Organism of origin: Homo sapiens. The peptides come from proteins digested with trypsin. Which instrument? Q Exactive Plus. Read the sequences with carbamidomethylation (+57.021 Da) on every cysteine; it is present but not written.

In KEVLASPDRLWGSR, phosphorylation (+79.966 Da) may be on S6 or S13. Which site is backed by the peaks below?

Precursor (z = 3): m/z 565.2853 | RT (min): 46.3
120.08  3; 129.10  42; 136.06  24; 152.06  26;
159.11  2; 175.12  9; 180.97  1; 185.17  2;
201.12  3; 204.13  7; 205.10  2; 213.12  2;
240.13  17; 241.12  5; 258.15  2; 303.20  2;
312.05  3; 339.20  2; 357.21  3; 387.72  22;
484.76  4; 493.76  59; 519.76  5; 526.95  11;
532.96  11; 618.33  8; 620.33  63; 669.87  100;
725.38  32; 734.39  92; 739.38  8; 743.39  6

The modification is placed on S6, which gives KEVLAS(+79.97)PDRLWGSR. On the basis of y6++ at 387.72 and y8++ at 493.76, the site that fits is S6, not S13.

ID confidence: 0.99
Explained peaks: 669.87 -> y12-H3PO4++, 734.39 -> y13-H3PO4++, 620.33 -> y11-H3PO4++, 493.76 -> y8++, 387.72 -> y6++, 240.13 -> b2-H2O, 175.12 -> y1, 241.12 -> b2-NH3, 484.76 -> y8-H2O++, 357.21 -> b3, 258.15 -> b2, 339.20 -> b3-H2O